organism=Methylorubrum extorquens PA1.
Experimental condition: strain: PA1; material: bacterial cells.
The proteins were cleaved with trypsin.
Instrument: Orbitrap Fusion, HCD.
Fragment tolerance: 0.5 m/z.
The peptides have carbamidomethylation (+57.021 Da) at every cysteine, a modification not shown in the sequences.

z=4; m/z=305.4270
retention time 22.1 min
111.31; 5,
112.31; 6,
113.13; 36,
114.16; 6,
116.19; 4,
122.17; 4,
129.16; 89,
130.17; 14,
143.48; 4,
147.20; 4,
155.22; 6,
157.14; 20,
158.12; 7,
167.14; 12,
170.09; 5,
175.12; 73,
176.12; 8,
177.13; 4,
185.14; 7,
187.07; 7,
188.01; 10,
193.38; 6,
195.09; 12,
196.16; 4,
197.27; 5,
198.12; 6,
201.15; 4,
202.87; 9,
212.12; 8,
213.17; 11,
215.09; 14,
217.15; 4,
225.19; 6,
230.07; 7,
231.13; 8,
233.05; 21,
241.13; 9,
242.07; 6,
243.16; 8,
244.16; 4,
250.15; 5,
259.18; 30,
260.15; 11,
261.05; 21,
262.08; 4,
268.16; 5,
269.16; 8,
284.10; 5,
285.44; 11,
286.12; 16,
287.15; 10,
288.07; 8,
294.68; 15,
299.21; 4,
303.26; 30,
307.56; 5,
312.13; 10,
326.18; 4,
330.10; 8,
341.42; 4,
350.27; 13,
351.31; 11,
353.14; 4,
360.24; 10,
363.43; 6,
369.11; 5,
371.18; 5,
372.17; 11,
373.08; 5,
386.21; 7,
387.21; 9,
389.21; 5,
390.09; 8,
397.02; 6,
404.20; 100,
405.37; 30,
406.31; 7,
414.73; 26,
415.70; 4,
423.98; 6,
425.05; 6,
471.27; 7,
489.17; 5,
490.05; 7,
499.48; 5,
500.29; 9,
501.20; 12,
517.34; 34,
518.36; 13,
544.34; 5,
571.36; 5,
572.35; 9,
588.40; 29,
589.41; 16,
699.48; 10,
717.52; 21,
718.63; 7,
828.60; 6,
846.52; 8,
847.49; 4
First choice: LKMEEALTKR
Confidence: 99%
PTMs: none
Molecular formula: C52H95N15O16S
Share of listed intensity explained: 38%
Cleavages seen: 7 of 9
Precursor neutral mass: 1217.679 Da
Residues whose order the peaks leave open: L1-M3
Fragment ions: 175.12 (y1), 303.26 (y2), 404.20 (y3), 202.87 (y3^2), 517.34 (y4), 259.18 (y4^2), 588.40 (y5), 294.68 (y5^2), 717.52 (y6), 846.52 (y7), 157.14 (y1-H2O), 387.21 (y3-NH3), 500.29 (y4-NH3), 225.19 (b2-NH3), 405.37 (y3+i), 518.36 (y4+i), 718.63 (y6+i), 847.49 (y7+i)